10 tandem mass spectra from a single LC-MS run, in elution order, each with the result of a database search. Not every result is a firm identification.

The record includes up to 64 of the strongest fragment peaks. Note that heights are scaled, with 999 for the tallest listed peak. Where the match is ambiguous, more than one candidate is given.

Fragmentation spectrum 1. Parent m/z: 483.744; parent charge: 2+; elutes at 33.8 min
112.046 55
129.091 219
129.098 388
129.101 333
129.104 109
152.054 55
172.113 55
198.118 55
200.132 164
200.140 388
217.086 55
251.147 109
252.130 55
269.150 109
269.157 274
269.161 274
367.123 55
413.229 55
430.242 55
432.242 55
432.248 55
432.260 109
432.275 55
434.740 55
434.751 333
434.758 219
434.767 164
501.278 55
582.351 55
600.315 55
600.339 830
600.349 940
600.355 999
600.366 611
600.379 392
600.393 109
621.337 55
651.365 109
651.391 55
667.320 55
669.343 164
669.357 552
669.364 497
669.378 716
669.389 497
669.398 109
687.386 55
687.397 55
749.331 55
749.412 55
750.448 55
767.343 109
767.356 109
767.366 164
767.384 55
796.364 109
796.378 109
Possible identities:
* AKS[+79.9663]PASLGR	90%
Protein: Fibrocystin-L (CHLRE_07g340450v5, A0A2K3DKH4)
Observed mass: 965.473 Da
Fragment annotation: 432.260: y4 | 600.349: y6 | 767.343: y7 | 200.140: b2 | 669.364: y7-H3PO4 | 749.331: y7-H2O | 269.161: b3-H3PO4 | 434.751: parent-H3PO4²⁺

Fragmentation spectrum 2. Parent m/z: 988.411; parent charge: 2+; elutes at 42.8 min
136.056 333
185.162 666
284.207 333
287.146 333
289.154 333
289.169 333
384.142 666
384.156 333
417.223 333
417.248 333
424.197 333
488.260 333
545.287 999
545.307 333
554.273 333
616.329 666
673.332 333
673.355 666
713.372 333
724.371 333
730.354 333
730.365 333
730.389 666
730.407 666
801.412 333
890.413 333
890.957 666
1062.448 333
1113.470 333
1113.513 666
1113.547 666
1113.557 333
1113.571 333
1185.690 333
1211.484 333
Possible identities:
* VLAGGS[+79.9663]EAGGS[+79.9663]EAGGAGAGAGGR	90%
Protein: glutamate-5-semialdehyde dehydrogenase (CHLRE_03g146527v5, A0A2K3DVH9)
Observed mass: 1974.807 Da
Fragment annotation: 417.223: y5 | 488.260: y6 | 545.287: y7 | 673.332: y9 | 730.354: y10 | 801.412: y11 | 1211.484: y15 | 1113.513: y15-H3PO4 | 724.371: b9-H3PO4 | 185.162: a2

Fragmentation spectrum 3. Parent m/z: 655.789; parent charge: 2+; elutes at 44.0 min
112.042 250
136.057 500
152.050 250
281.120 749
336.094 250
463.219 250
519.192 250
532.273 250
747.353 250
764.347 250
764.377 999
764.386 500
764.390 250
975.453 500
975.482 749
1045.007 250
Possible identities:
* APS[+79.9663]PNPGFSNSR	90%
Protein: WW domain-containing protein (CHLRE_10g444450v5, A0A2K3DAQ3)
Observed mass: 1309.563 Da
Fragment annotation: 463.219: y4 | 764.377: y7 | 975.453: y9 | 336.094: b3 | 747.353: y7-NH3

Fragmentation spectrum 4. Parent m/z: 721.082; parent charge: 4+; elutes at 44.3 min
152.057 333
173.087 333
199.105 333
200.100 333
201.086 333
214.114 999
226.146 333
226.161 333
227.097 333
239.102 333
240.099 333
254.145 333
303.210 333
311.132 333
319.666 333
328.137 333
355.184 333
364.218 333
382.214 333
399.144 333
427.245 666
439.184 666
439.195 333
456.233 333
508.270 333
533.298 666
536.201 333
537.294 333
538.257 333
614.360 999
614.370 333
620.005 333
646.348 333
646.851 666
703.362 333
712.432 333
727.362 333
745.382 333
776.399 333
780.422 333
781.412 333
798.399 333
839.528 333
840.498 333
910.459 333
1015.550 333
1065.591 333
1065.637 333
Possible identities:
* QQAQVTAAEDT[+79.9663]AS[+79.9663]EPEPEPKPVDRK	55%
* QQAQVT[+79.9663]AAEDTAS[+79.9663]EPEPEPKPVDRK	30%
Localization is not certain.
Protein: Phosphatidate cytidylyltransferase (CHLRE_03g186200v5, A0A2K3DY25)
Observed mass: 2880.299 Da
Fragment annotation (top candidate): 303.210: y2 | 1065.591: y9 | 533.298: y9²⁺ | 646.348: y11²⁺ | 727.362: b7 | 798.399: b8 | 745.382: y13-H3PO4²⁺ | 311.132: b3-NH3 | 439.184: b4-NH3 | 538.257: b5-NH3 | 537.294: int(PKPVD)

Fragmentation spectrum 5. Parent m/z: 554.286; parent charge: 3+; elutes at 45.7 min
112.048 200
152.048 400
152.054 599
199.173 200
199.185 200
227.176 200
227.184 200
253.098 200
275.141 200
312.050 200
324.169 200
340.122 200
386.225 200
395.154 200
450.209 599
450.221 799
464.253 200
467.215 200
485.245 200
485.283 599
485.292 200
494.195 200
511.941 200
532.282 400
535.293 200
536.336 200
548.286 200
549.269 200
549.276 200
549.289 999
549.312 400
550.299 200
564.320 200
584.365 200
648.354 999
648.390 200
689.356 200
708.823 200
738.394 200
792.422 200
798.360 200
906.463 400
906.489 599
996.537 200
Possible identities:
* LIANNAGTNGSVVM[+15.9949]QR	90%
Observed mass: 1659.836 Da
Fragment annotation: 450.209: y3 | 549.276: y4 | 275.141: y4²⁺ | 648.354: y5 | 906.463: y8 | 227.176: b2 | 485.283: y4-CH4SO | 708.823: y14-H2O²⁺ | 548.286: parent-H2O³⁺

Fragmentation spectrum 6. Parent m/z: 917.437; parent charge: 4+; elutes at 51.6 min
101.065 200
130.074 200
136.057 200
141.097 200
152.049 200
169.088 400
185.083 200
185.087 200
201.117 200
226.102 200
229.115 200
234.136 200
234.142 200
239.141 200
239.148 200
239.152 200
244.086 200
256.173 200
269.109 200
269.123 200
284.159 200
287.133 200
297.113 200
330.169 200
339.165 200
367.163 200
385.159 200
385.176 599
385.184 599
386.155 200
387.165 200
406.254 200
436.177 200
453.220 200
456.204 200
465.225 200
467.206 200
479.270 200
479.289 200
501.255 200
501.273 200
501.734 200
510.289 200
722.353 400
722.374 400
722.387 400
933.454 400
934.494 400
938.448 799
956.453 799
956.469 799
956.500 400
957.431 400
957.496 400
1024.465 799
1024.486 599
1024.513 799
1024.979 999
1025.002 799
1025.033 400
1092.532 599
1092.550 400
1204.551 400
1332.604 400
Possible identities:
* VRPGS[+79.9663]AGDLTTVEGGAAPATDATAAQQHPGGSHDTASK	60%
Observed mass: 3665.719 Da
Fragment annotation: 234.142: y2 | 287.133: y9³⁺ | 956.453: y10 | 1024.465: y21²⁺ | 256.173: b2 | 467.206: b9²⁺ | 1332.604: y13-NH3 | 239.152: b2-NH3 | 479.270: b5-H3PO4 | 722.353: b8-H3PO4 | 456.204: int(PATDA)

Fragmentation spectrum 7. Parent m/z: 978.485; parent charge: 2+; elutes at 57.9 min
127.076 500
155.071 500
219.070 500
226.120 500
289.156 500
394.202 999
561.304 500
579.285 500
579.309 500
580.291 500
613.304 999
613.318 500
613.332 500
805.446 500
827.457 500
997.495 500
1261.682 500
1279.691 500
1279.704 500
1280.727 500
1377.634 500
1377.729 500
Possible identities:
* GPPAAGGAPAAAAALTPT[+79.9663]GSGGR	25%
* GPPAAGGAPAAAAALTPTGS[+79.9663]GGR	20%
* GPPAAGGAPAAAAALT[+79.9663]PTGSGGR	10%
Localization is not certain.
Observed mass: 1954.955 Da
Fragment annotation (top candidate): 289.156: y3 | 1377.634: y15 | 394.202: b5 | 579.285: b8 | 613.304: y7-H3PO4 | 1279.691: y15-H3PO4 | 226.120: int(GAP)

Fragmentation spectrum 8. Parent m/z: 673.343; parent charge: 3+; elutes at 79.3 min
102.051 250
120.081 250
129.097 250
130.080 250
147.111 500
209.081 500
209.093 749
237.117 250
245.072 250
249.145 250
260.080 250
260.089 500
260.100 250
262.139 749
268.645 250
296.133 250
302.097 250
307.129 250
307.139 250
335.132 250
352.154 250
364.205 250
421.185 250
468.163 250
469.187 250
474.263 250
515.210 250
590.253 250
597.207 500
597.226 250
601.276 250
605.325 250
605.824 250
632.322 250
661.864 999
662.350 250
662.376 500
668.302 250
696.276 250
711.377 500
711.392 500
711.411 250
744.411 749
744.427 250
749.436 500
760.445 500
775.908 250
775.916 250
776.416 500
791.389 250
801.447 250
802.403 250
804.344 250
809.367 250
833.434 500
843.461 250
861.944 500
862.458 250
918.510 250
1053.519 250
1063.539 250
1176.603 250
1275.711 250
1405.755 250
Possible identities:
* [-17.0265]-QPSGDEVLYVRPDAVFDK	99%
Observed mass: 2017.007 Da
Fragment annotation: 147.111: y1 | 262.139: y2 | 791.389: y7 | 605.325: y10²⁺ | 661.864: y11²⁺ | 711.392: y12²⁺ | 775.916: y13²⁺ | 833.434: y14²⁺ | 861.944: y15²⁺ | 209.093: b2 | 597.207: b6 | 696.276: b7 | 809.367: b8 | 335.132: b4-H2O | 260.089: int(SGD) | 302.097: int(GDE) | 120.081: F immonium | 605.824: y10²⁺ 13C

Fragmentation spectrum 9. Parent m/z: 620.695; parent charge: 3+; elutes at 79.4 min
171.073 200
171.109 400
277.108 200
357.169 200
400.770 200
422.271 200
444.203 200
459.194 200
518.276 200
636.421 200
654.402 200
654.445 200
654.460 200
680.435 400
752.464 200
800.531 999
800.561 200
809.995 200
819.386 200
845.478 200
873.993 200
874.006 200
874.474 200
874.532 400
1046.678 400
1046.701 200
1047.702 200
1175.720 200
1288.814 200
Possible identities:
* LGADSGALEFVPKTLTIK	90%
Protein: Plastocyanin, chloroplastic (PETE, P18068)
Observed mass: 1859.063 Da
Fragment annotation: 800.531: y7 | 400.770: y7²⁺ | 1046.678: y9 | 1175.720: y10 | 1288.814: y11 | 680.435: y12²⁺ | 752.464: y14²⁺ | 845.478: y16²⁺ | 873.993: y17²⁺ | 444.203: b5

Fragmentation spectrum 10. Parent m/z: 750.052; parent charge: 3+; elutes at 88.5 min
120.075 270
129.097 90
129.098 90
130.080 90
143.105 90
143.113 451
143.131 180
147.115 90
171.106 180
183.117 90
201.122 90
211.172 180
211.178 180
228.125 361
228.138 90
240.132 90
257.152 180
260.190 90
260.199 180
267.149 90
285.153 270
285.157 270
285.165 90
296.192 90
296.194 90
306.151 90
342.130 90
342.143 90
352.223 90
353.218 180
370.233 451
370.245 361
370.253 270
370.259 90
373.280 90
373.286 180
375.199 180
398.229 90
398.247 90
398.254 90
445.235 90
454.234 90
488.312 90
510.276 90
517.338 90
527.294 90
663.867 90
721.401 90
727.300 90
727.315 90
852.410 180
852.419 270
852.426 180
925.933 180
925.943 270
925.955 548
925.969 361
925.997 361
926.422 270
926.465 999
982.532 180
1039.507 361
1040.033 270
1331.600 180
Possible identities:
* GLGGIFFDDLNDRNPEDILK	99%
Protein: coproporphyrinogen oxidase (Cpx1, Q9S7V1)
Observed mass: 2247.134 Da
Fragment annotation: 147.115: y1 | 260.199: y2 | 373.280: y3 | 488.312: y4 | 663.867: y11²⁺ | 852.419: y14²⁺ | 925.955: y15²⁺ | 1039.507: y18²⁺ | 228.138: b3 | 285.157: b4 | 398.247: b5 | 267.149: b4-H2O | 527.294: b6-H2O

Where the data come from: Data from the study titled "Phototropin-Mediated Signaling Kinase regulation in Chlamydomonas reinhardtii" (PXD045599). Organism of origin: Chlamydomonas reinhardtii. Phosphoproteomics of Chlamydomonas reinhardtii wild type and phototropin mutant cells to find kinases in the phototropin signaling pathway. Cells were dark acclimated and then exposed to blue light. The enzyme used for digestion was trypsin. Measured on TripleTOF 5600.